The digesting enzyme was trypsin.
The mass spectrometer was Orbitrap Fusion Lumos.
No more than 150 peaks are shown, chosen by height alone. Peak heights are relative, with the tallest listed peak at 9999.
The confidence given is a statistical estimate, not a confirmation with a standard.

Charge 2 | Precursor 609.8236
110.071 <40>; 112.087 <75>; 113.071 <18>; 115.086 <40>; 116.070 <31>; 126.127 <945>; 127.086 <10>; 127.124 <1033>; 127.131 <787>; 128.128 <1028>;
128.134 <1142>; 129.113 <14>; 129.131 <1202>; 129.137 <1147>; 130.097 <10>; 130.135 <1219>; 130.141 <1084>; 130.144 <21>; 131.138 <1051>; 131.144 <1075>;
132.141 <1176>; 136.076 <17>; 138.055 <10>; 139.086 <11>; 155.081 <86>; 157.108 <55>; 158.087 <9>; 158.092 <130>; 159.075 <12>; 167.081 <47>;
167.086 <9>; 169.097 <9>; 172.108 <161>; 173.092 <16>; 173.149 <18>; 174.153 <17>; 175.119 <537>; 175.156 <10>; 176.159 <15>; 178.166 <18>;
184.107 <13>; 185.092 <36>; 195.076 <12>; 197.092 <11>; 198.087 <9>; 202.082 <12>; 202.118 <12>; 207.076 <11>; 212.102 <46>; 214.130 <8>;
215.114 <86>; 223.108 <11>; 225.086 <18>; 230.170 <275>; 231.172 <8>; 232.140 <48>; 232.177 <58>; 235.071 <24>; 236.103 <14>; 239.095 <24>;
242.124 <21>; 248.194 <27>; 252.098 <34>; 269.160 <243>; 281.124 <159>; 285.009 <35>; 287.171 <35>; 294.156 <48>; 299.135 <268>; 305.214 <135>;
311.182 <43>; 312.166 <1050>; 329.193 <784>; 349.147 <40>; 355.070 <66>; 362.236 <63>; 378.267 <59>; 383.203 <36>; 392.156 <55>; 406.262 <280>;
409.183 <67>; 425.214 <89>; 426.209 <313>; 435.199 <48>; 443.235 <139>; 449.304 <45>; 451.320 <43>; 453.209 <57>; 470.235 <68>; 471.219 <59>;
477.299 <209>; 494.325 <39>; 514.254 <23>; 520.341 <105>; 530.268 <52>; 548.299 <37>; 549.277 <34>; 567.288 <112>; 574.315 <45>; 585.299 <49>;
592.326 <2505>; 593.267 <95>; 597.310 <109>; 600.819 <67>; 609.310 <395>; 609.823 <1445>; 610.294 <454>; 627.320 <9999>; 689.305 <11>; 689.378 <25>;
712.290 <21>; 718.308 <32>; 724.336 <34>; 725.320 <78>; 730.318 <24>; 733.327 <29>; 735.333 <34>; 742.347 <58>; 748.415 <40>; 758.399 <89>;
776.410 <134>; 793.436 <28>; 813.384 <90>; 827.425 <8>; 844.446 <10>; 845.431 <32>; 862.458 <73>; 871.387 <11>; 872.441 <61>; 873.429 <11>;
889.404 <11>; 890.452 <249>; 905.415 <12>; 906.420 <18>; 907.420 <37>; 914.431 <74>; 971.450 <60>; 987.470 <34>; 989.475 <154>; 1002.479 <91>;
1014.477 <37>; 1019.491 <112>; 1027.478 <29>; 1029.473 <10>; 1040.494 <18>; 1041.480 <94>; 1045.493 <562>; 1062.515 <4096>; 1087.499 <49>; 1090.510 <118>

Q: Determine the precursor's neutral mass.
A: Using (m/z − 1.00728) × 2, the mass is 1217.633 Da.

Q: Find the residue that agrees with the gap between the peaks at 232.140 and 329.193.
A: The difference is 97.053, which corresponds to proline (P), residue mass 97.053.

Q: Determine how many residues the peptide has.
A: Its length is 9 residues.

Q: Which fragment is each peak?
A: 175.119 is y(1) +R, 232.140 is y(2) +G, 329.193 is y(3) +P, 443.235 is y(4) +N, 530.268 is y(5) +S, 627.320 is y(6) +P, 742.347 is y(7) +D, 813.384 is y(8) +A, 406.262 is b(1) +[TMTpro]-T, 477.299 is b(2) +A, 592.326 is b(3) +D, 689.378 is b(4) +P, 776.410 is b(5) +S, 890.452 is b(6) +N, 157.108 is y(1)-H2O, 158.092 is y(1)-NH3, 214.130 is y(2)-H2O, 215.114 is y(2)-NH3, 311.182 is y(3)-H2O, 312.166 is y(3)-NH3, 426.209 is y(4)-NH3, 724.336 is y(7)-H2O, 725.320 is y(7)-NH3, 574.315 is b(3)-H2O, 758.399 is b(5)-H2O, 872.441 is b(6)-H2O, 873.429 is b(6)-NH3, 378.267 is a(1), 449.304 is a(2), 748.415 is a(5), 862.458 is a(6), 600.819 is prec-H2O^2+, 609.823 is prec^2+, 127.086 is int(PG-CO), 155.081 is int(PG), 167.081 is int(PS-H2O), 184.107 is int(NP-CO), 185.092 is int(PS), 202.082 is int(SN), 212.102 is int(NP), 281.124 is int(PSN-H2O), 299.135 is int(PSN), 453.209 is int(PSNPG), 112.087 is R-NH3 immonium, 129.113 is R immonium, 305.214 is tag ion, 126.127 is reporter ion, 127.124 is reporter ion, 127.131 is reporter ion, 128.128 is reporter ion, 128.134 is reporter ion, 129.131 is reporter ion, 129.137 is reporter ion, 130.135 is reporter ion, 130.141 is reporter ion, 130.144 is reporter ion, 131.138 is reporter ion, 131.144 is reporter ion, 132.141 is reporter ion

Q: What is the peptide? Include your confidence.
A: [TMTpro]-TADPSNPGR
Reliability: 0.99